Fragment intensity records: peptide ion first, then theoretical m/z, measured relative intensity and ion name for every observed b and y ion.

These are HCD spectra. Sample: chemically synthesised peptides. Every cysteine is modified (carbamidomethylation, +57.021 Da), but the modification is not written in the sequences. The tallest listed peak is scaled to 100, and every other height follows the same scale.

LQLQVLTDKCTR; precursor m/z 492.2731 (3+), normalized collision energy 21
242.150=23 "b2"
355.234=2 "b3"
390.687=1 "y6²⁺"
447.229=1 "y7²⁺"
496.763=4 "y8²⁺"
560.793=11 "y9²⁺"
617.335=100 "y10²⁺"
681.364=17 "y11²⁺"

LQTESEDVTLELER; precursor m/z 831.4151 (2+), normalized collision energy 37
175.119=78 "y1"
242.150=86 "b2"
304.162=22 "y2"
343.198=14 "b3"
417.246=42 "y3"
546.288=33 "y4"
659.372=28 "y5"
760.420=80 "y6"
859.488=84 "y7"
974.515=67 "y8"
1103.558=41 "y9"
1190.590=94 "y10"
1319.633=38 "y11"
1420.680=100 "y12"

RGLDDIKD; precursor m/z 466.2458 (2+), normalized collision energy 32
262.140=13 "y2"
375.224=5 "y3"
442.241=8 "b4"
557.268=100 "b5"
670.352=20 "b6"

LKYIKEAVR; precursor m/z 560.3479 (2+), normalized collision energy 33
175.119=10 "y1"
242.186=19 "b2"
274.187=1 "y2"
301.685=3 "y5²⁺"
345.224=8 "y3"
358.227=2 "y6²⁺"
405.250=16 "b3"
439.758=21 "y7²⁺"
474.267=15 "y4"
503.806=30 "y8²⁺"
518.334=2 "b4"
602.362=43 "y5"
715.446=41 "y6"
878.509=100 "y7"
1006.604=4 "y8"

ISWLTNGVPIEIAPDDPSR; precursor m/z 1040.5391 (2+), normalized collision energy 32
175.119=7 "y1"
201.123=2 "b2"
359.204=67 "y3"
387.203=9 "b3"
474.231=11 "y4"
686.310=16 "y6"
740.376=5 "y14²⁺"
757.348=13 "y7"
772.399=3 "b7"
870.432=7 "y8"
871.467=3 "b8"
999.474=6 "y9"
1209.611=100 "y11"
1308.679=5 "y12"
1365.701=10 "y13"
1479.744=6 "y14"
1580.792=13 "y15"

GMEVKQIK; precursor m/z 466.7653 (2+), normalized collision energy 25
147.113=52 "y1"
189.069=62 "b2"
260.197=14 "y2"
318.112=52 "b3"
372.734=43 "y6²⁺"
388.255=19 "y3"
417.180=19 "b4"
438.255=33 "y7²⁺"
516.350=52 "y4"
545.275=5 "b5"
615.419=71 "y5"
673.334=24 "b6"
744.461=100 "y6"
786.418=43 "b7"